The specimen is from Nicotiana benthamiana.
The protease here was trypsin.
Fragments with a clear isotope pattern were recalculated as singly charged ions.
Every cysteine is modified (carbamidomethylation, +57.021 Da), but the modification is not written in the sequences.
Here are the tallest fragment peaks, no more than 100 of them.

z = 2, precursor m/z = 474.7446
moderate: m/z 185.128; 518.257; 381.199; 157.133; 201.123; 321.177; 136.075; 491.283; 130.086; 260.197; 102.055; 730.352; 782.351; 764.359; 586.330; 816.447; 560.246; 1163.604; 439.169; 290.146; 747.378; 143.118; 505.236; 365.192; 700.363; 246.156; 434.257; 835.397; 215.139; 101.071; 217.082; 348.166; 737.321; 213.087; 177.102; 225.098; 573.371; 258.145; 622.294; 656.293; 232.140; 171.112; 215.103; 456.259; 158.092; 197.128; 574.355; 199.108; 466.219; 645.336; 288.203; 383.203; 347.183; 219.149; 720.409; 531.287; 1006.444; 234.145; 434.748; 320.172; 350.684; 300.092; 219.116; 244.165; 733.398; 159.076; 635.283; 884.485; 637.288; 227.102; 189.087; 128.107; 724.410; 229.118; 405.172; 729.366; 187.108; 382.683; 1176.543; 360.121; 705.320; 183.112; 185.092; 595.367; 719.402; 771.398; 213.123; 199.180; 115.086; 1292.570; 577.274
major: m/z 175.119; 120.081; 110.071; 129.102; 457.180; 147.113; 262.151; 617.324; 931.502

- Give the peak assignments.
    175.119 y1
  617.324 y5
  185.128 b2
  518.257 y4
  157.133 a2
  764.359 y6
  290.146 y2
  700.363 y6-CH4SO
  835.397 y7
  158.092 y1-NH3
  350.684 y6-CH4SO²⁺
  405.172 y3
  382.683 y6²⁺
  771.398 y7-CH4SO

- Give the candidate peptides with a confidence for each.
  LAM(ox)VIDDR
Conf.: 0.99
Runners-up: n/a

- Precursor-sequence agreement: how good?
  The expected m/z is 474.7446, making the error 0.0 ppm.

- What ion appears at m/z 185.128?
  m/z 185.128 represents b2, namely the first 2 residues (LA), charge 1+.